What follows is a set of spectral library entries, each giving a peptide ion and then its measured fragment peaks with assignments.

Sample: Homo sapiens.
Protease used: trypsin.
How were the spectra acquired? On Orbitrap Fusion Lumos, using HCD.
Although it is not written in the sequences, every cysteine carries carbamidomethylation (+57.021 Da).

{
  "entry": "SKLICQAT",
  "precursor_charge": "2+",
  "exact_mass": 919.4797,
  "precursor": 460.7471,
  "peaks": [[94.9989,63],[95.1367,60],[97.1802,64],[101.0709,91,"immonium Q"],[102.0547,116,"y1-H2O"],[102.9179,77],[103.8378,72],[114.7641,73],[117.3813,76],[120.0654,554,"y1"],[120.0695,80],[120.6401,83],[125.0939,78],[129.1020,464],[129.1068,75],[136.4777,84],[178.4301,1000],[187.1440,104],[191.1022,233,"y2"],[210.0246,112],[216.1342,360,"b2"],[223.5597,104],[237.0409,118],[239.0951,150],[252.2105,132],[284.5448,117],[288.3850,112],[289.0966,476],[292.9372,110],[311.2075,208,"b3-H2O"],[329.2174,258,"b3"],[360.1354,163,"internal-CQA"],[370.8823,544],[383.2656,137],[388.8933,349],[442.3029,254,"b4"],[451.7467,139,"precursor-H2O++"],[473.7521,108],[553.8064,119],[602.3309,146,"b5"],[730.3961,235,"b6"],[801.4316,167,"b7"],[802.4297,186]]
}
Probability correct: 99%

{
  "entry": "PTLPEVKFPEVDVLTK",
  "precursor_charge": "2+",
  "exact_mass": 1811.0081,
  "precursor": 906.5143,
  "peaks": [[171.1128,61,"a2"],[178.4258,617],[178.4354,89],[181.0969,226,"b2-H2O"],[199.1077,124,"b2"],[227.1022,115,"internal-PE"],[228.1705,71,"internal-VK"],[248.1607,245,"y2"],[294.1815,335,"b3-H2O"],[312.1921,157,"b3"],[326.1718,124,"internal-PEV"],[361.2451,190,"y3"],[454.2654,131,"internal-PEVK"],[460.3128,194,"y4"],[538.2880,102,"b5"],[601.3344,97,"internal-PEVKF"],[609.3616,64,"a6"],[637.3575,182,"b6"],[637.8681,63,"y11++"],[677.3640,102],[726.3962,124,"b13++"],[750.9205,1000,"y13++"],[765.4533,191,"b7"],[782.9351,72,"b14++"],[807.4612,314,"y14++"],[815.4315,64],[833.4468,58],[833.9625,61],[848.9865,70,"y15-H2O++"],[849.4829,131,"y15-H2O++ isotope"],[850.0194,66],[857.9816,132,"y15++"],[863.4777,127],[894.5095,66,"b8-H2O"],[897.5081,301,"precursor-H2O++"],[900.5038,391,"y8"],[912.5203,222,"b8"],[922.4802,62],[928.5275,59],[957.2159,71],[959.4918,60],[967.7677,63],[981.4878,58],[1019.5524,78],[1047.5720,546,"y9"],[1111.5491,66],[1112.0565,161],[1112.5775,67],[1124.5616,61],[1128.0297,61],[1140.5918,131],[1166.5601,60],[1168.5889,74],[1175.6676,445,"y10"],[1207.4513,68],[1253.6719,103],[1266.5327,71],[1274.7339,162,"y11"],[1352.7129,251,"b12"],[1403.7761,138,"y12"],[1451.7904,134,"b13"],[1500.8315,797,"y13"],[1564.8617,229,"b14"],[1666.8889,62]]
}
Probability correct: 99%

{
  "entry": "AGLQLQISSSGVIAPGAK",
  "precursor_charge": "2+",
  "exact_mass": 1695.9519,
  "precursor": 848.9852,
  "peaks": [[155.0811,53],[155.9701,48],[171.2072,47],[178.0530,55],[178.4206,107],[178.4274,1000],[178.4361,81],[210.0255,94],[242.1506,150,"b3"],[347.6920,58],[353.1826,62,"b4-NH3"],[370.2068,70,"b4"],[370.2299,111],[372.2246,426,"y4"],[373.1512,75],[378.2245,154],[395.2887,64],[405.4893,68],[442.2759,55],[443.2626,166,"y5"],[455.2995,114,"a5"],[483.2954,125,"b5"],[567.3389,53],[575.2468,92],[611.3510,86,"b6"],[705.4326,54],[719.3106,193],[724.4399,83,"b7"],[739.4493,272],[752.3605,72],[755.4417,357],[799.4711,88,"y9"],[802.4443,252],[810.4488,82],[865.4470,93],[883.4725,133],[886.5104,115,"y10"],[887.5029,114],[964.4990,146],[973.5319,480,"y11"],[977.9668,94],[978.9733,96],[1006.6074,74],[1022.5984,70],[1025.4994,63],[1042.4933,79],[1086.6182,328,"y12"],[1136.0477,73],[1197.6407,86,"y13-NH3"],[1214.6758,366,"y13"],[1327.7600,191,"y14"],[1467.6793,82],[1593.4839,66]]
}
Probability correct: 99%

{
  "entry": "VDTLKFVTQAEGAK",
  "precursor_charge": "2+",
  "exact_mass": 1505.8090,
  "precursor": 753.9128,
  "peaks": [[128.4098,39],[128.7878,37],[129.1020,141,"y1-H2O"],[131.1470,38],[133.5253,38],[134.6614,40],[146.4881,42],[152.5915,43],[152.8156,39],[153.8844,42],[157.0617,52],[169.0968,48],[171.1489,46],[178.4248,758],[178.4342,414],[178.4444,43],[205.7203,47],[210.0249,229],[212.9162,44],[215.1027,83,"b2"],[220.7405,46],[268.1943,45],[275.1716,162,"y3"],[298.1396,117,"b3-H2O"],[316.1504,354,"b3"],[401.2395,65],[404.2156,62,"y4"],[411.2249,126,"b4-H2O"],[450.8119,56],[539.7978,146,"y10++"],[646.8633,311,"y12++"],[704.3646,202,"y7"],[744.9056,227,"precursor-H2O++"],[803.4271,237,"y8"],[917.9437,51],[926.9173,62],[946.4341,57],[950.4940,1000,"y9"],[1008.9983,61],[1078.5905,442,"y10"],[1191.6580,60],[1232.6478,97,"b11"]]
}
Probability correct: 99%

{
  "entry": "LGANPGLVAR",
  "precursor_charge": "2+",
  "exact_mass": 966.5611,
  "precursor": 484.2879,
  "peaks": [[98.5422,16],[98.5965,17],[104.2774,22],[113.7085,28],[118.4341,22],[120.0806,80],[121.7735,23],[129.1020,100],[136.0753,76],[136.5360,24],[136.9092,26],[143.1178,44,"a2"],[148.7848,46],[148.7923,83],[148.8009,117],[148.8100,202],[148.8188,98],[148.8272,78],[148.8351,47],[149.7900,25],[171.1123,189,"b2"],[172.6765,27],[173.1282,37],[174.2575,30],[175.1187,72,"y1"],[178.4244,183],[178.4339,95],[180.8501,25],[183.1131,33],[186.0868,64,"internal-AN"],[197.1285,53],[210.0246,42],[223.1074,46],[242.1497,114,"b3"],[243.1088,83,"internal-GAN"],[246.1550,60,"y2"],[253.7507,29],[272.1713,37],[280.5728,32],[306.1350,34],[306.6946,324,"y6++"],[311.1710,134],[345.2240,40,"y3"],[346.6896,52],[356.1922,194,"b4"],[363.7170,88,"y7++"],[419.2329,61,"y9-NH3++"],[451.8467,31],[458.3071,37,"y4"],[475.7825,59],[515.3291,173,"y5"],[520.7736,61],[585.2953,51],[612.3824,1000,"y6"],[641.8376,147],[654.9126,39],[726.4244,123,"y7"],[797.4611,94,"y8"],[854.4843,304,"y9"]]
}
Probability correct: 99%